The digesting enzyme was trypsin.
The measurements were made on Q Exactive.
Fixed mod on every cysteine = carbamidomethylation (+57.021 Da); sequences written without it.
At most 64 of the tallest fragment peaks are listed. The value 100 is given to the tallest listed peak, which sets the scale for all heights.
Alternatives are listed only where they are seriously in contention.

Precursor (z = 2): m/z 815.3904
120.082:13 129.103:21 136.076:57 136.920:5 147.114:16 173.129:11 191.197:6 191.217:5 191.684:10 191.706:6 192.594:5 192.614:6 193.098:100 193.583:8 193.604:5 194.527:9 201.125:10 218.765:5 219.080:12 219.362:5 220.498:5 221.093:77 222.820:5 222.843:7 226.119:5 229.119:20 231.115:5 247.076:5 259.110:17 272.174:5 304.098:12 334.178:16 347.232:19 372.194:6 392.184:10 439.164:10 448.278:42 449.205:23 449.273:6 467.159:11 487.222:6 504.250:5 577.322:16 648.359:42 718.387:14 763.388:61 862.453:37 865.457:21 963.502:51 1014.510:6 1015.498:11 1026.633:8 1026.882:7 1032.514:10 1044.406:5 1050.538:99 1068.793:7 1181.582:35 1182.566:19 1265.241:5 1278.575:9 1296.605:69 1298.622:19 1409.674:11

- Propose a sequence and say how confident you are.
  GYIDMSTVDAETSLK
Confidence in the match: high

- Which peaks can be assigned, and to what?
  - y1-H2O, 129.103
- imm. Y, 136.076
- y1, 147.114
- TV-CO internal, 173.129
- a2, 193.098
- TV internal, 201.125
- MS internal, 219.080
- b2, 221.093
- ID internal, 229.119
- DM internal, 247.076
- b3, 334.178
- y3, 347.232
- YID internal, 392.184
- y4, 448.278
- b4, 449.205
- y5, 577.322
- y6, 648.359
- y7, 763.388
- y8, 862.453
- y9, 963.502
- y10, 1050.538
- y11, 1181.582
- y12, 1296.605

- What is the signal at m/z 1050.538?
  The ion y10 accounts for m/z 1050.538: the last 10 residues (STVDAETSLK), charge 1+.